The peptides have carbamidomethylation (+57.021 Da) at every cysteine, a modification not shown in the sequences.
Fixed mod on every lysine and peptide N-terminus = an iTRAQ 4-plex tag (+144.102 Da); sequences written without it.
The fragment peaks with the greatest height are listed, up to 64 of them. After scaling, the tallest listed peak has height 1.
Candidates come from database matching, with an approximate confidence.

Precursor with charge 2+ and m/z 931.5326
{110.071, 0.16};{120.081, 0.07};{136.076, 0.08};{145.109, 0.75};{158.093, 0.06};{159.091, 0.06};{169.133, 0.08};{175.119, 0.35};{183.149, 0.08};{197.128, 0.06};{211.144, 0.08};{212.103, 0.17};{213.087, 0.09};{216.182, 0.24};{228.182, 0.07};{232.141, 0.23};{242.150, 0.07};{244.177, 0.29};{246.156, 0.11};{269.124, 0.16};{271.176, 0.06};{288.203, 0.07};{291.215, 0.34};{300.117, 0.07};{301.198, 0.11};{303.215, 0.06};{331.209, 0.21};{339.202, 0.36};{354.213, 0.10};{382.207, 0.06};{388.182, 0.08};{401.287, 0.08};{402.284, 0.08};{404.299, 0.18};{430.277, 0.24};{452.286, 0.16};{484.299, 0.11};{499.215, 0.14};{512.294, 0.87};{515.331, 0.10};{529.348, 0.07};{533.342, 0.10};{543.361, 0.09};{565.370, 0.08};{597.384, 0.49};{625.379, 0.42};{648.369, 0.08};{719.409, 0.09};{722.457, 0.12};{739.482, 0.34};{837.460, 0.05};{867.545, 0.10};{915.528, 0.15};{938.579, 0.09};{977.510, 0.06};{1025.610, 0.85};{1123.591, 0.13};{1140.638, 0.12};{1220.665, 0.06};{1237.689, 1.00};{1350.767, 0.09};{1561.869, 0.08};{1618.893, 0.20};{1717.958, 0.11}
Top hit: VGPNLPDSAQPLQLLR - confident, 99%
PTMs: only the fixed ones
Precursor error: -2.0 ppm
Matched intensity: 75%
From protein: Protein chibby homolog 2 (Cby2, Q32MG2)
Residues the ladder does not order: P3-N4, P11-L12
Peak identities: 175.12 = y1, 288.20 = y2, 401.29 = y3, 529.35 = y4, 739.48 = y6, 867.55 = y7, 938.58 = y8, 1025.61 = y9, 1140.64 = y10, 1237.69 = y11, 1350.77 = y12, 1561.87 = y14, 1618.89 = y15, 244.18 = b1, 301.20 = b2, 512.29 = b4, 625.38 = b5, 837.46 = b7, 1123.59 = b10, 158.09 = y1-NH3, 271.18 = y2-NH3, 722.46 = y6-NH3, 1220.67 = y11-NH3, 977.51 = b9-H2O, 216.18 = a1, 484.30 = a4, 597.38 = a5, 183.15 = internal LP-CO, 211.14 = internal LP, 212.10 = internal PN, 213.09 = internal PD, 242.15 = internal LQ, 269.12 = internal GPN, 300.12 = internal PDS, 339.20 = internal QPL, 382.21 = internal GPNL, 452.29 = internal PLQL, 499.22 = internal PDSAQ, 565.37 = internal PLQLL, 145.11 = tag ion

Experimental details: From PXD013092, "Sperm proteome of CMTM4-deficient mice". Source species: Mus musculus. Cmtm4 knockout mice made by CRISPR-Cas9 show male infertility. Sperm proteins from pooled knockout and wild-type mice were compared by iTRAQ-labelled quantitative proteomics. Sample details: material: sperm; itraq mix: Cmtm4 knockout and wild type. The peptides result from digestion with trypsin. Acquisition was done on Q Exactive.